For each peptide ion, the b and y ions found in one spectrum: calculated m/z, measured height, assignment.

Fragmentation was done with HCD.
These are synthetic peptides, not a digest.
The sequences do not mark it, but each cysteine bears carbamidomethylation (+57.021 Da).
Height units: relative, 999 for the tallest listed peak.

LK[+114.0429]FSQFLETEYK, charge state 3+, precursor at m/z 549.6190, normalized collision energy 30
(147.11 120) = y1+
(295.67 30) = b4++
(310.18 390) = y2+
(356.23 110) = b2+
(359.70 70) = b5++
(391.70 60) = y6++
(433.23 50) = b6++
(439.22 80) = y3+
(465.23 30) = y7++
(503.30 100) = b3+
(540.27 410) = y4+
(590.33 80) = b4+
(669.31 999) = y5+
(718.39 569) = b5+
(767.38 30) = y11++
(782.39 669) = y6+
(865.46 450) = b6+
(929.46 310) = y7+
(978.54 30) = b7+

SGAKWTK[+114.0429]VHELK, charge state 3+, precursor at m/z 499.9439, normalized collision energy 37
(145.06 769) = b2+
(147.11 959) = y1+
(216.10 160) = b3+
(260.20 689) = y2+
(263.65 220) = y4++
(313.19 70) = y5++
(344.19 250) = b4+
(389.24 370) = y3+
(434.26 80) = y6++
(484.78 140) = y7++
(526.30 999) = y4+
(530.27 529) = b5+
(555.30 240) = b9++
(577.82 190) = y8++
(619.82 180) = b10++
(625.37 659) = y5+
(631.32 240) = b6+
(641.87 140) = y9++
(677.39 110) = y10++
(705.90 80) = y11++
(867.50 340) = y6+
(873.46 70) = b7+
(968.55 509) = y7+
(972.53 80) = b8+
(1154.63 230) = y8+

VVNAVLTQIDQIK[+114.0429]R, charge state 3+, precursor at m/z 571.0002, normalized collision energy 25
(175.12 90) = y1+
(199.14 340) = b2+
(313.19 80) = b3+
(384.22 130) = b4+
(417.26 80) = y2+
(443.76 20) = y6++
(483.29 60) = b5+
(530.34 70) = y3+
(558.31 90) = y8++
(596.38 40) = b6+
(614.85 200) = y9++
(658.40 90) = y4+
(664.39 350) = y10++
(699.91 210) = y11++
(756.93 999) = y12++
(773.43 350) = y5+
(806.46 120) = y13++
(886.51 180) = y6+
(1014.57 110) = y7+
(1115.62 150) = y8+
(1228.70 110) = y9+

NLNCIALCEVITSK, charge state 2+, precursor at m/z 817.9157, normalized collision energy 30
(147.11 110) = y1+
(228.13 470) = b2+
(234.14 110) = y2+
(335.19 350) = y3+
(342.18 140) = b3+
(448.28 220) = y4+
(502.21 330) = b4+
(510.77 160) = y9++
(547.34 90) = y5+
(567.32 40) = y10++
(615.29 260) = b5+
(647.33 20) = y11++
(676.39 110) = y6+
(704.35 50) = y12++
(760.89 240) = y13++
(799.41 40) = b7+
(836.42 390) = y7+
(949.50 460) = y8+
(959.44 20) = b8+
(1020.54 999) = y9+
(1133.62 340) = y10+
(1293.65 260) = y11+
(1407.70 240) = y12+

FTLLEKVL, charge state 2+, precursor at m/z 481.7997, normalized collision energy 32
(132.10 311) = y1+
(231.17 118) = y2+
(249.12 999) = b2+
(359.27 774) = y3+
(488.31 719) = y4+
(601.39 806) = y5+
(714.48 859) = y6+
(732.43 140) = b6+
(815.52 183) = y7+
(831.50 172) = b7+

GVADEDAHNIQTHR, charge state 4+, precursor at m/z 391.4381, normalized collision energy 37
(156.59 20) = y2++
(157.10 360) = b2+
(175.12 859) = y1+
(207.12 20) = y3++
(228.13 40) = b3+
(312.18 310) = y2+
(384.71 20) = y6++
(413.23 480) = y3+
(453.24 240) = y7++
(488.76 80) = y8++
(541.28 490) = y4+
(546.27 40) = y9++
(610.79 20) = y10++
(654.37 450) = y5+
(668.31 30) = y11++
(768.41 999) = y6+
(795.33 30) = b8+
(905.47 180) = y7+
(976.51 40) = y8+
(1091.53 30) = y9+

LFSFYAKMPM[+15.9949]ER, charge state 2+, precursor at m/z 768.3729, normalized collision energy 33
(175.12 357) = y1+
(261.16 749) = b2+
(304.16 54) = y2+
(348.19 660) = b3+
(404.20 54) = y6++
(439.71 71) = y7++
(451.20 71) = y3+
(495.26 54) = b4+
(521.25 268) = y8++
(548.25 803) = y4+
(594.78 196) = y9++
(638.30 410) = y10++
(679.29 749) = y5+
(711.83 250) = y11++
(807.39 606) = y6+
(878.42 999) = y7+
(988.50 71) = b8+
(1041.49 678) = y8+
(1275.59 321) = y10+

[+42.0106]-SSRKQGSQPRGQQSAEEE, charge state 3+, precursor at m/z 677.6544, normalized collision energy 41
(148.06 839) = y1+
(277.10 100) = y2+
(373.18 240) = b3+
(451.23 70) = b8++
(501.28 120) = b4+
(577.80 190) = b10++
(606.32 130) = b11++
(629.34 50) = b5+
(670.34 599) = b12++
(734.37 480) = b13++
(773.39 60) = b7+
(777.89 380) = b14++
(813.41 480) = b15++
(877.93 999) = b16++
(901.45 210) = b8+
(942.45 230) = b17++
(951.46 50) = y17++
(1130.51 70) = y10+